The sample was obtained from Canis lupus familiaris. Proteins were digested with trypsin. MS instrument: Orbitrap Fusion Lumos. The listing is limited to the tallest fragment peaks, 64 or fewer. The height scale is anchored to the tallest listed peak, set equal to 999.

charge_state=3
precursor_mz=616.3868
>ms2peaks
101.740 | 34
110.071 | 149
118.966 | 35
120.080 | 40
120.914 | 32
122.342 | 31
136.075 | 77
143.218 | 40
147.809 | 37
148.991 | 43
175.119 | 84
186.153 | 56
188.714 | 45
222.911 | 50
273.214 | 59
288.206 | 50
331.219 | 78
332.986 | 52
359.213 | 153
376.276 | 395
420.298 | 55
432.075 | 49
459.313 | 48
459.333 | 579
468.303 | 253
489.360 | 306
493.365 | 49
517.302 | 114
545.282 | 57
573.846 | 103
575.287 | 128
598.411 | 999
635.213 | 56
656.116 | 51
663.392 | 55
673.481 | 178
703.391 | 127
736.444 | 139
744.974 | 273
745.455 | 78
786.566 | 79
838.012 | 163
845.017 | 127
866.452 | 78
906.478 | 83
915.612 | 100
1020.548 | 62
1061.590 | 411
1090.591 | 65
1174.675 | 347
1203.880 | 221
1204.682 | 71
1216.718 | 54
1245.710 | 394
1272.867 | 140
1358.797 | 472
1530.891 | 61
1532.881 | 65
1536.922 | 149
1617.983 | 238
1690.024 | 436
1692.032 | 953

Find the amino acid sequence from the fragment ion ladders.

Precursor (3+) at m/z 616.3868: neutral mass 1846.139 Da.

The y series is read from the C-terminus and starts from water plus a proton (19.018):
y1 376.276: +357.258 = K(+229.16)
y2 489.360: +113.084 = L/I
y4 673.481: +184.121 = a gap that could be A + L/I
y5 786.566: +113.085 = L/I
y6 915.612: +129.046 = E
y7 1272.867: +357.255 = K(+229.16)
Mass difference, last y ion to MH+: 574.28 = residues not identified by this step

Series: b; read from: N-terminus; start: a proton (1.007):
b1 359.213: +358.206 = E with the terminal +229.16
b3 575.287: +216.074 = a gap that could be C + L/I, or D + T, or E + S
b5 1061.590: +486.303 = a gap that could be E + K(+229.16)
b6 1174.675: +113.085 = L/I
b7 1245.710: +71.035 = A
b8 1358.797: +113.087 = L/I
MH+ - H2O - last b ion: 470.34 = a gap that could be K(+229.16) + L/I

That gives (+229.16)-E{216.074}K(+229.16)ELALLK(+229.16); these steps do not settle the rest. Any L could be I.

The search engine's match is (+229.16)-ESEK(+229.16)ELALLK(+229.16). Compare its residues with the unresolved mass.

216.074 Da is SE, whose residues add up to 216.075.
Calculated mass 1846.138 Da; observed 1846.139 Da.

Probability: 99%
Marked peaks: {"b8": 1358.797, "b5": 1061.590, "y1": 376.276, "b7": 1245.710, "b6": 1174.675, "y2": 489.360, "y9 2+": 744.974, "y4": 673.481, "b1": 359.213, "y7": 1272.867, "b9 2+": 736.444, "b3": 575.287, "y6": 915.612, "y5": 786.566, "a1": 331.219}